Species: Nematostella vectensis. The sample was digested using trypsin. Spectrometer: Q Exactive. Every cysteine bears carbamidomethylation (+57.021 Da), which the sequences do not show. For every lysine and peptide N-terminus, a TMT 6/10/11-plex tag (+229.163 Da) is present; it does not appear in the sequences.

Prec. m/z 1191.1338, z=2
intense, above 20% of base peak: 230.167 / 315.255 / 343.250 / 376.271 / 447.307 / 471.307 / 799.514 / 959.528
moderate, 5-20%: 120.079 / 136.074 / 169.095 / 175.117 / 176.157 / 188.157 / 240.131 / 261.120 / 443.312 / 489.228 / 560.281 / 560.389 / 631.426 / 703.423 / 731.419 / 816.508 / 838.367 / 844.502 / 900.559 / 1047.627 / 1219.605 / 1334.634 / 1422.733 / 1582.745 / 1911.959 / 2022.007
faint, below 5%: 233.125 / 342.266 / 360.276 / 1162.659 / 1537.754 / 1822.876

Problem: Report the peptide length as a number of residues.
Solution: Length: 17 residues.

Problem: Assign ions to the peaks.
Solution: 376.271 = y1 +K, 447.307 = y2 +A, 560.389 = y3 +I, 631.426 = y4 +A, 799.514 = y6 +PA, 900.559 = y7 +T, 1047.627 = y8 +F, 1162.659 = y9 +D, 1422.733 = y11 +ME, 1537.754 = y12 +D, 343.250 = b1 +I, 471.307 = b2 +Q, 731.419 = b4 +PY, 844.502 = b5 +I, 959.528 = b6 +D, 1219.605 = b8 +ME, 1334.634 = b9 +D, 1582.745 = b11 +FT, 315.255 = a1, 443.312 = a2, 703.423 = a4, 816.508 = a5, 169.095 = int PA, 233.125 = int PY-CO, 240.131 = int PAA, 261.120 = int PY, 489.228 = int PYID, 120.079 = Imm-F, 136.074 = Imm-Y, 230.167 = whole tag

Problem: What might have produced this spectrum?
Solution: IQPYIDMEDFTPAAIAK
ID confidence: 99%

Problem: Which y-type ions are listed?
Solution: y1, y2, y3, y4, y6, y7, y8, y9, y11 and y12.

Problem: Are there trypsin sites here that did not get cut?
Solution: None.

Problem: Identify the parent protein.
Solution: Dynein heavy chain (NEMVEDRAFT_v1g229146, A7S0Y2), residues 561 to 577.

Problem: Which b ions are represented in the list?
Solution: b1, b2, b4, b5, b6, b8, b9 and b11.